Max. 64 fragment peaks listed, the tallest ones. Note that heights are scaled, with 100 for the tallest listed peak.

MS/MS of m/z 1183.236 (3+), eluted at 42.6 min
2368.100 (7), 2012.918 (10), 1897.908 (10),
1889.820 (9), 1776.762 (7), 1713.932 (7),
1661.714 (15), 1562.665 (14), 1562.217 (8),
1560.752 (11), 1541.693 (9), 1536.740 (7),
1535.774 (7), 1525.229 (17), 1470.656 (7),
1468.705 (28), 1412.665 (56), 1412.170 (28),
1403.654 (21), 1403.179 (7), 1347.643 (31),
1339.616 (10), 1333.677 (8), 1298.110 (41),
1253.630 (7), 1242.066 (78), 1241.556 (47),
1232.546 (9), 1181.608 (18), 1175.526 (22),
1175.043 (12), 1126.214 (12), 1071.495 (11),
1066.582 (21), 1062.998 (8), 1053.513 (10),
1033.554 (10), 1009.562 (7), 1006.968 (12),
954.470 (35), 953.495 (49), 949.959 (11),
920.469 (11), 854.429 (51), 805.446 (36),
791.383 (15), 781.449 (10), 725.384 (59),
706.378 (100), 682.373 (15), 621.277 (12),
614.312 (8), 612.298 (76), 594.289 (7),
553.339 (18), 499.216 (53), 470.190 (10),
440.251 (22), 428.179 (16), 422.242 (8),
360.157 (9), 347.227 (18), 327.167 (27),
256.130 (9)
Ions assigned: {"y(3)": 347.227, "y(6)": 706.378, "y(7)": 805.446, "y(8)": 920.469, "y(9)": 1033.554, "y(11)": 1333.677, "y(16)": 1897.908, "y(17)++": 1006.968, "y(21)++": 1241.556, "y(22)++": 1298.110, "y(23)++": 1347.643, "y(24)++": 1412.170, "y(25)++": 1468.705, "y(26)++": 1525.229, "y(27)++": 1560.752, "b(5)": 428.179, "b(6)": 499.216, "b(7)": 612.298, "b(8)": 725.384, "b(9)": 854.429, "b(10)": 953.495, "b(11)": 1066.582, "b(12)": 1181.608, "b(15)": 1535.774, "b(19)": 2012.918, "y(20)-H2O++": 1175.043, "y(20)-NH3++": 1175.526, "y(21)-H2O++": 1232.546, "y(24)-NH3++": 1403.654, "b(7)-H2O": 594.289, "b(26)-H2O++": 1412.665, "PSA internal": 256.130, "PSAA internal": 327.167, "PFD internal": 360.157, "PSAAL internal": 440.251, "DPEQ internal": 470.190, "PSAALL internal": 553.339, "y(21)++ M+1": 1242.066}
Peptide matches:
1. GDPSAALLEVLDPEQN[+0.9840]NTFSDHYLDVPFDLSK, about even
2. GDPSAALLEVLDPEQNN[+0.9840]TFSDHYLDVPFDLSK, less likely
Localization is not certain.
Precursor neutral mass: 3546.686 Da

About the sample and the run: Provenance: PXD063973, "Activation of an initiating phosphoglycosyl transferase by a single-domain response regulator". The sample analysed here came from Myxococcus xanthus DK 1622. Sample details: strain: DK1622 background; material: cells. The peptides come from proteins digested with trypsin. The peptide ions were fragmented by HCD; the mass spectrometer was Orbitrap Exploris 480.